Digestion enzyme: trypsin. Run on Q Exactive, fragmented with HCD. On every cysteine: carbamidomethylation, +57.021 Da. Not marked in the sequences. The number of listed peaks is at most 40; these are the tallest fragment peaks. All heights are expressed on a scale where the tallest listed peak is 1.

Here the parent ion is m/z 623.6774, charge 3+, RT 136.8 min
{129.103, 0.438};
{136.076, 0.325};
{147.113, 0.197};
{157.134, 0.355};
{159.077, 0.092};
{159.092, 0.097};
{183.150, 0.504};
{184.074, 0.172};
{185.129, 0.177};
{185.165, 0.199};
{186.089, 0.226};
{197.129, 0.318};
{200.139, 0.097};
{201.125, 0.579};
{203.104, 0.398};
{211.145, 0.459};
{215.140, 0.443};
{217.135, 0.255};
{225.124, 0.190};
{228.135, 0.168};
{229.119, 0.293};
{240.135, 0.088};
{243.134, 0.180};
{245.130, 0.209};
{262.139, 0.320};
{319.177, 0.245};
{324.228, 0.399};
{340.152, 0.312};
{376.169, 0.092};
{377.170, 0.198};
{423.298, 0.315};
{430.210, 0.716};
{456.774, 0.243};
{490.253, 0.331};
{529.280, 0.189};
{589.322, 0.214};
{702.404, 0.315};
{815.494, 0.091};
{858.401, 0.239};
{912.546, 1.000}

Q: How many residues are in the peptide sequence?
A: 17 residues.

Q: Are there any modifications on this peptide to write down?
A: None.

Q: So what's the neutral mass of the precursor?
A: (m/z − 1.00728) × 3 = 1868.010 Da.

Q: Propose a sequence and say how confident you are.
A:
1) EIDAPFGQVPLLVIDDK | secure, 99%

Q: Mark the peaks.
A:
129.103 → y1-H2O
147.113 → y1
215.140 → a2
225.124 → b2-H2O
243.134 → b2
262.139 → y2
324.228 → internal PLL
340.152 → b3-H2O
377.170 → y3
423.298 → internal VPLL
430.210 → internal PFGQ
456.774 → y8^2
490.253 → y4
529.280 → internal PFGQV
589.322 → y5
702.404 → y6
815.494 → y7
858.401 → b8
912.546 → y8

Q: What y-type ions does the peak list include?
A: y1, y2, y3, y4, y5, y6, y7 and y8.